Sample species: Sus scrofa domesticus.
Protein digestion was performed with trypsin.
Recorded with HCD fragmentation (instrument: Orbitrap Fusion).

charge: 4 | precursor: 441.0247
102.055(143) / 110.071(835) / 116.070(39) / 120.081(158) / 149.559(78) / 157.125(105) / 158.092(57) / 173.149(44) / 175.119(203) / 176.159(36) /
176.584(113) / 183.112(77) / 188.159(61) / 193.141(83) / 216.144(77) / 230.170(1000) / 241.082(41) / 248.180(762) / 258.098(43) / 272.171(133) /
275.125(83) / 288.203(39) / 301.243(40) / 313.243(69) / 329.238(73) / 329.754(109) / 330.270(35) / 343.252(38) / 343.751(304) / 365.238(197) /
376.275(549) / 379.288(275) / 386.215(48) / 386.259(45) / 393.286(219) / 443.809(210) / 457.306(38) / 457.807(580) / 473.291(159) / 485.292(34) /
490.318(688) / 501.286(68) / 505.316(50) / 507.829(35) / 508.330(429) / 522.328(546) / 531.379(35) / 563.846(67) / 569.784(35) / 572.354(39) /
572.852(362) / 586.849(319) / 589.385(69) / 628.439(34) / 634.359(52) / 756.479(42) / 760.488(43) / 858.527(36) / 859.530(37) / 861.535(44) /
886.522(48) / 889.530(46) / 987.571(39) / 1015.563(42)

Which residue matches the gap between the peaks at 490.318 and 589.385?
Observed 99.067, residue mass 99.068, matched to valine (V).

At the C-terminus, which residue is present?
Lysine, written K.

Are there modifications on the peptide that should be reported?
Yes - a TMT 6/10/11-plex tag on the N-terminus, a TMT 6/10/11-plex tag on K2 and a TMT 6/10/11-plex tag on K9.

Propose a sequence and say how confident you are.
1) [TMT6plex]-VK[TMT6plex]VEEEVNK[TMT6plex], probability 0.99

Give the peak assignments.
mz,ion
376.275,y1
490.318,y2
589.385,y3
329.238,b1
343.751,b2^2
393.286,b3^2
457.807,b4^2
522.328,b5^2
586.849,b6^2
473.291,y2-NH3
572.354,y3-NH3
301.243,a1
102.055,imm E
230.170,cleaved tag